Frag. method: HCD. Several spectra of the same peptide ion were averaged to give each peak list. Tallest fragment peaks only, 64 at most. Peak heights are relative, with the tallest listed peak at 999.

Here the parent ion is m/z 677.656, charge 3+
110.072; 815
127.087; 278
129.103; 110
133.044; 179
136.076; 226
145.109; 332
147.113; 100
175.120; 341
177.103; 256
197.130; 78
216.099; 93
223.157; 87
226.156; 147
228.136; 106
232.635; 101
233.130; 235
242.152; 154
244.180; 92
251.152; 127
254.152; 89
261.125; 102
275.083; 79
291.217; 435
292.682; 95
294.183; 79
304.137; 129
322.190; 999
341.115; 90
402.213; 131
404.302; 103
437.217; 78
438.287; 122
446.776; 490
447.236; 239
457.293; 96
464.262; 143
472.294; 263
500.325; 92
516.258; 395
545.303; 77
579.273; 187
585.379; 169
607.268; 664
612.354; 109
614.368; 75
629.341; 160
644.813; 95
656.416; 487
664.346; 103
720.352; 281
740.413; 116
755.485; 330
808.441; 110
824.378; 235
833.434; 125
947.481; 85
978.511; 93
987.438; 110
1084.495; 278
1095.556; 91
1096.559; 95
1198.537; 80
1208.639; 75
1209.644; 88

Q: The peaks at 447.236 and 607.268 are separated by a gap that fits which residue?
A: With a residue mass of 160.031, cysteine (C) with carbamidomethylation matches the gap of 160.032.

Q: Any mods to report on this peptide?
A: Yes, the peptide carries an iTRAQ 4-plex tag on the N-terminus, carbamidomethylation on C4 and carbamidomethylation on C10.

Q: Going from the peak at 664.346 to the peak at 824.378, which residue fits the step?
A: That is a gap of 160.032, so it matches cysteine (C) with carbamidomethylation (residue mass 160.031).

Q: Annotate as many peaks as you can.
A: 175.12: y1; 322.19: y2; 437.22: y3; 664.35: y5; 824.38: y6; 987.44: y7; 1084.50: y8; 1198.54: y9; 447.24: b3; 607.27: b4; 720.35: b5; 833.43: b6; 947.48: b7; 579.27: a4; 133.04: imm(C(cam)); 136.08: imm(Y); 145.11: whole tag

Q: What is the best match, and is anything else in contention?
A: (itraq4)-TSNC(cam)ILNPYC(cam)NIDFR
Probability: 99%

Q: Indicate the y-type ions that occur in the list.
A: y1, y2, y3, y5, y6, y7, y8 and y9.